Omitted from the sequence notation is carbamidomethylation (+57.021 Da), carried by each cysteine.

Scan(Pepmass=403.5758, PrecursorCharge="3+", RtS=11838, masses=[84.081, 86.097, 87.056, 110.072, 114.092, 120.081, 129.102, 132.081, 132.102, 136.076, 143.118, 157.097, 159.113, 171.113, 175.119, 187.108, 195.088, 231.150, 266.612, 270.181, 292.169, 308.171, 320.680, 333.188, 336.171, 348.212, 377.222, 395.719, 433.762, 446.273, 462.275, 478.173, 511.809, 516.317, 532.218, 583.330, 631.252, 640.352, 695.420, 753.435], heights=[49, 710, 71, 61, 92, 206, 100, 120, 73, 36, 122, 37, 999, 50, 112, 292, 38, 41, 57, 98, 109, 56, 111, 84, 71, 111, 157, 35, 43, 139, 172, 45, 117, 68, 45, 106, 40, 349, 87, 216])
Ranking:
1. SVVGILGHLASR | secure
PTMs: none | Chemical formula: C53H93N17O15 | Theoretical neutral mass: 1207.7037 Da | Mass error: +1.5 ppm | Matched intensity: 77% | Protein: Integrator complex subunit 5 (INTS5, Q6P9B9) | Protein positions: 293-304 | Measured neutral mass: 1207.706 Da | Order taken from the database: S1-V2, A10-S11
Assignments: 86.097 imm(L/I), 110.072 imm(H), 129.102 int. VG-CO, 143.118 int. GI-CO, 157.097 int. VG, 159.113 a2, 171.113 int. GI, 175.119 y1, 187.108 b2, 195.088 int. GH, 270.181 int. VGI, 292.169 y5 2+, 308.171 int. LGH, 320.680 y6 2+, 333.188 y3, 377.222 y7 2+, 433.762 y8 2+, 446.273 y4, 462.275 y9 2+, 511.809 y10 2+, 583.330 y5, 640.352 y6, 753.435 y7

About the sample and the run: Species of origin: Homo sapiens. Recorded for this sample: material: peripheral blood mononuclear cell nuclear extract; treatment: none (nuclear proteome); extract: nuclear extract, FASP digest; method: label-free, SAX fractionation; fraction: SAX pH 11. The data were collected using HCD fragmentation.